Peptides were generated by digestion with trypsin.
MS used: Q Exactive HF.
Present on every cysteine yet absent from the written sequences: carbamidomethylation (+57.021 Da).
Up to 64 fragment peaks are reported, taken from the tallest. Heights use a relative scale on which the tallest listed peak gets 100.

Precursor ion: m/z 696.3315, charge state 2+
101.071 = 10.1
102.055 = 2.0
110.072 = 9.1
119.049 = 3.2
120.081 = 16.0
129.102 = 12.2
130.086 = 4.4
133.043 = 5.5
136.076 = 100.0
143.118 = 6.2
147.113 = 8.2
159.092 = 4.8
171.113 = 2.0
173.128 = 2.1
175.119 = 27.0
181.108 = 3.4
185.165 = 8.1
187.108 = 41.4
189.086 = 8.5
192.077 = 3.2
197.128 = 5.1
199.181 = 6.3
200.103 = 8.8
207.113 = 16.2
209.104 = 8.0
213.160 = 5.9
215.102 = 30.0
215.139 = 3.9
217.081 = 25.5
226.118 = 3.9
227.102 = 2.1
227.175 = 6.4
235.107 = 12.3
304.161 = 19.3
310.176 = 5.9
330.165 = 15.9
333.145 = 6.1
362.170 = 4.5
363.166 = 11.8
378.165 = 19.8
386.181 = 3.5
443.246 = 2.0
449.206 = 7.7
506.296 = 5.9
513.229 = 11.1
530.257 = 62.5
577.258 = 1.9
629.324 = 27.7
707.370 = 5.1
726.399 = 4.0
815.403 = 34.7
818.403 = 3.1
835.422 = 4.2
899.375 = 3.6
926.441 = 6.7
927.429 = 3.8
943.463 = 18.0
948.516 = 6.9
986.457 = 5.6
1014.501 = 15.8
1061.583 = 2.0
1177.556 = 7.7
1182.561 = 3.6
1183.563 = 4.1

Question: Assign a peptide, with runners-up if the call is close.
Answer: DVYAQWVPEER, probability 99%

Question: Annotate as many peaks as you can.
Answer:
175.119 → y1
304.161 → y2
530.257 → y4
629.324 → y5
815.403 → y6
943.463 → y7
1014.501 → y8
1177.556 → y9
215.102 → b2
378.165 → b3
449.206 → b4
577.258 → b5
513.229 → y4-NH3
926.441 → y7-NH3
187.108 → a2
197.128 → int. VP
200.103 → int. AQ
207.113 → int. YA-CO
227.102 → int. PE
235.107 → int. YA
363.166 → int. YAQ
386.181 → int. AQW
101.071 → imm Q
102.055 → imm E
136.076 → imm Y
159.092 → imm W